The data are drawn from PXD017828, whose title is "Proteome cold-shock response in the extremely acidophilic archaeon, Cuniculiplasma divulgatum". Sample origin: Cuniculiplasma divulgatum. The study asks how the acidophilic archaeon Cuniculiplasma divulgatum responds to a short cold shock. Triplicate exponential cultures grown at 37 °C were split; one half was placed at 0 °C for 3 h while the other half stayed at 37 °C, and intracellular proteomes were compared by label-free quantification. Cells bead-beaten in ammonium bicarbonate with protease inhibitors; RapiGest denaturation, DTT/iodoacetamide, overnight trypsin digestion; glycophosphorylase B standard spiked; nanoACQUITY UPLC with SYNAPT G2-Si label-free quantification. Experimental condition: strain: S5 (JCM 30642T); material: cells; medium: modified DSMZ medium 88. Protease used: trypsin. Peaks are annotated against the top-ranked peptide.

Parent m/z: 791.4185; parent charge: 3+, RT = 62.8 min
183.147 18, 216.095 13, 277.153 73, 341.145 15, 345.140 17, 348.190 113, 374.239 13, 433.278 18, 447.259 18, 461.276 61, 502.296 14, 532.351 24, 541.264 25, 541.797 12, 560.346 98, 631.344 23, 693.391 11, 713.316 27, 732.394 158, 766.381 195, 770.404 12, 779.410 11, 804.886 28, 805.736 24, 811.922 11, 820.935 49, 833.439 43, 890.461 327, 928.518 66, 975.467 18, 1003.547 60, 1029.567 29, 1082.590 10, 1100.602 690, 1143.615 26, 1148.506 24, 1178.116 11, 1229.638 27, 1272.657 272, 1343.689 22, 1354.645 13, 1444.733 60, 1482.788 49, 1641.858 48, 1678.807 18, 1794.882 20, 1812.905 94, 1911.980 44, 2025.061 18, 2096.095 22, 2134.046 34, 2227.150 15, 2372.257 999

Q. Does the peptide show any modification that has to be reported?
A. No.

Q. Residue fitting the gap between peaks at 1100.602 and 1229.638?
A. Taking the difference yields 129.036, in agreement with glutamate (E), residue mass 129.043.

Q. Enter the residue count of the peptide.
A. Residue count: 22.

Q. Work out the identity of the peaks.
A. y3 = 374.239, y4 = 502.296, y5 = 631.344, y7 = 833.439, y8 = 890.461, y9 = 1003.547, y10 = 1100.602, y11 = 1229.638, y12 = 1343.689, y13 = 1444.733, y15 2+ = 820.935, y17 = 1812.905, y18 = 1911.980, y19 = 2025.061, y20 = 2096.095, b2 = 277.153, b3 = 348.190, b4 = 461.276, b5 = 560.346, b7 = 732.394, b9 = 928.518, b10 = 1029.567, b11 = 1143.615, b12 = 1272.657, b14 = 1482.788, y10-H2O = 1082.590, y10-H2O 2+ = 541.797, y15-H2O 2+ = 811.922, y17-H2O = 1794.882, a5 = 532.351, p = 2372.257, internal NEP = 341.145, internal TNE = 345.140, internal PVTNE = 541.264

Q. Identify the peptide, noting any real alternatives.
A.
1) YLALVGDPVTNEPIGTTEQNLK 99%

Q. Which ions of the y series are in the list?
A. y3, y4, y5, y7, y8, y9, y10, y11, y12, y13, y15, y17, y18, y19 and y20.

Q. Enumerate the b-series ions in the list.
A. b2, b3, b4, b5, b7, b9, b10, b11, b12 and b14.

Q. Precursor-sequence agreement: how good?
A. Taking 791.4163 as the calculated m/z, the error equals +2.8 ppm.

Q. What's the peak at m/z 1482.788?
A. The peak at m/z 1482.788 belongs to b14, i.e. the first 14 residues (YLALVGDPVTNEPI), charge 1+.